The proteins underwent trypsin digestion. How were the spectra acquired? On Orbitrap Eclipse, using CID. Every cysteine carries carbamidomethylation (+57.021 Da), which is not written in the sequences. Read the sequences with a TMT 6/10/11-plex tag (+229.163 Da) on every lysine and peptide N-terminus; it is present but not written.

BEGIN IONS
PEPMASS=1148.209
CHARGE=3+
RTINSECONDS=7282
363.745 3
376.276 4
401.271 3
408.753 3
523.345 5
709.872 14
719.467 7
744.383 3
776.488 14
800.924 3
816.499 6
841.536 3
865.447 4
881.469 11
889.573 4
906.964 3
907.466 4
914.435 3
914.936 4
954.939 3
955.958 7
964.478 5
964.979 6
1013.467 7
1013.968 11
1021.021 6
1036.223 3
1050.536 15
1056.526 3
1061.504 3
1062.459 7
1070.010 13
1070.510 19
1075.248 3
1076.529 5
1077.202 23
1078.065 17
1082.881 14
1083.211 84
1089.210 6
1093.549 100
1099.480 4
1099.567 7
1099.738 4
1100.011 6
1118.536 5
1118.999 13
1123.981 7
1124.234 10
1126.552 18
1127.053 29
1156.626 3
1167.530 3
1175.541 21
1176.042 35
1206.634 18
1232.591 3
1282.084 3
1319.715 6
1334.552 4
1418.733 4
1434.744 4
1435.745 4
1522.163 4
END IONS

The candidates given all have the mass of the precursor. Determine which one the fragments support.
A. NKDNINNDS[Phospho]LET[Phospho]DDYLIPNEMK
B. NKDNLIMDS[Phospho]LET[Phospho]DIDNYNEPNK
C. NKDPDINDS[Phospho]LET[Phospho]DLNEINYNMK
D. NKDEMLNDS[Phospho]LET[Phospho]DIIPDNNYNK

D fits best. Matching the b and y ions to the spectrum gives 3 for A, 3 for B, 3 for C and 14 for D.

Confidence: secure
Fragment ions: 376.276 y1; 881.469 y5; 1093.549 y7; 1206.634 y8; 1319.715 y9; 1434.744 y10; 816.499 b3; 408.753 b3 2+; 1418.733 b8; 709.872 b8 2+; 914.435 b11 2+; 1062.459 b13 2+; 1118.999 b14 2+; 1175.541 b15 2+; 1076.529 y7-NH3; 744.383 b9-H3PO4 2+; 800.924 b10-H3PO4 2+; 865.447 b11-H3PO4 2+; 955.958 b12-H3PO4 2+; 1013.467 b13-H3PO4 2+; 1070.010 b14-H3PO4 2+; 1126.552 b15-H3PO4 2+; 1232.591 b17-H3PO4 2+; 914.936 b11 2+ iso1; 1013.968 b13-H3PO4 2+ iso1; 1070.510 b14-H3PO4 2+ iso1; 1127.053 b15-H3PO4 2+ iso1; 1176.042 b15 2+ iso1; 1435.745 y10 iso1